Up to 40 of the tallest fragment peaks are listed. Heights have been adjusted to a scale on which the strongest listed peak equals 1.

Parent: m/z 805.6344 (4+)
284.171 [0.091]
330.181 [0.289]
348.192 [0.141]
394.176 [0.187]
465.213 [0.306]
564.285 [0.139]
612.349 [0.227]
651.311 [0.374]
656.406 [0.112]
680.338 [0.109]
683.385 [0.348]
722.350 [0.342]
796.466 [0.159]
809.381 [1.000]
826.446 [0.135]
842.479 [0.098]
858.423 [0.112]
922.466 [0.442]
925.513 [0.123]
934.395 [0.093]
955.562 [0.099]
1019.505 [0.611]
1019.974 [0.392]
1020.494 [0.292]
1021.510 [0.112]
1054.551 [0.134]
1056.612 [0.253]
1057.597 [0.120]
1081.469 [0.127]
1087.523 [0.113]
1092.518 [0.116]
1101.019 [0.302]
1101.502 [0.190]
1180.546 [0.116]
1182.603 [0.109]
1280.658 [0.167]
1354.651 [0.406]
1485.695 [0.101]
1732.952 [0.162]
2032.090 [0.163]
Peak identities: {"y8": 809.381, "y10": 1019.505, "y9": 922.466, "y6": 651.311, "y7": 722.350, "y4": 465.213, "b19++": 1101.019, "y19++": 1020.494, "a3": 330.181, "y3": 394.176, "y5": 564.285, "b9": 1081.469, "b10": 1180.546, "y11": 1182.603, "b8": 934.395}
Candidate sequences:
#1 GKD(cam)NFADEFVDEKIGLSDYPLSASVAC(cam)SK	0.10
#2 GKDNFAD(cam)EFVDEKIGLSDYPLSASVAC(cam)SK	0.10
#3 GKDNFADE(cam)FVDEKIGLSDYPLSASVAC(cam)SK	0.10
#4 GK(cam)DNFADEFVDEKIGLSDYPLSASVAC(cam)SK	0.05
Precursor neutral mass: 3218.508 Da

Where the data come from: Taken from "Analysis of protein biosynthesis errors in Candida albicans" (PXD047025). Sample organism: Candida albicans. Glass-bead lysis, then 12% SDS-PAGE with 8 gel fractions per lane and in-gel tryptic digestion. C18 nanoLC with a 92 min gradient on a Q Exactive, DDA top-10 HCD. Reinjections used exclusion lists of the most abundant peptides. Sample conditions: strain: T0; genotype: wild type; material: cells; medium: YPD; time: exponential phase (OD 1.0-1.5). Proteins were digested with trypsin. Note that the instrument was Q Exactive.